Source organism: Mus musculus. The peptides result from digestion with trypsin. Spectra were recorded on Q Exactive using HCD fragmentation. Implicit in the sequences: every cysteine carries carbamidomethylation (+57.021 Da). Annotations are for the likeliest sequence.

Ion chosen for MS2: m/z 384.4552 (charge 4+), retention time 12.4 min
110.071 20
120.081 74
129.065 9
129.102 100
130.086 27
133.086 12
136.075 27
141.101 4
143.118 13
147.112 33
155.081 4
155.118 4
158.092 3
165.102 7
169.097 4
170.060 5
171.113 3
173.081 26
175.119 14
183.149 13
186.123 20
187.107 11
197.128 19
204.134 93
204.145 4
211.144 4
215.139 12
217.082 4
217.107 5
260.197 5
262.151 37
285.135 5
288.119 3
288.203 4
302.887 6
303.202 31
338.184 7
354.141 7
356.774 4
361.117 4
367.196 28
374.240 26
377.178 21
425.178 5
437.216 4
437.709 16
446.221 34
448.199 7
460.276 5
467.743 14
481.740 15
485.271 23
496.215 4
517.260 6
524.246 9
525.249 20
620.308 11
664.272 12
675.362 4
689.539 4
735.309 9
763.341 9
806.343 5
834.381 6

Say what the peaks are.
110.071	H immonium
120.081	F immonium
129.102	y1-H2O+
130.086	y1-NH3+
136.075	Y immonium
143.118	internal AV-CO
147.112	y1+
171.113	internal AV
186.123	y2-H2O+
187.107	y2-NH3+
204.134	y2+
211.144	b2-NH3+
217.082	internal TD
285.135	internal FH
288.119	internal TDA
303.202	y3+
338.184	b5++
354.141	internal HTD
374.240	y4+
425.178	internal HTDA
437.216	b7-H2O++
437.709	b7-NH3++
446.221	b7++
448.199	internal YFH
481.740	b8++
485.271	y5-NH3+
517.260	b9++
675.362	b5+

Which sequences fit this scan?
KVYFHTDAAQAVGK [very strong, 99%]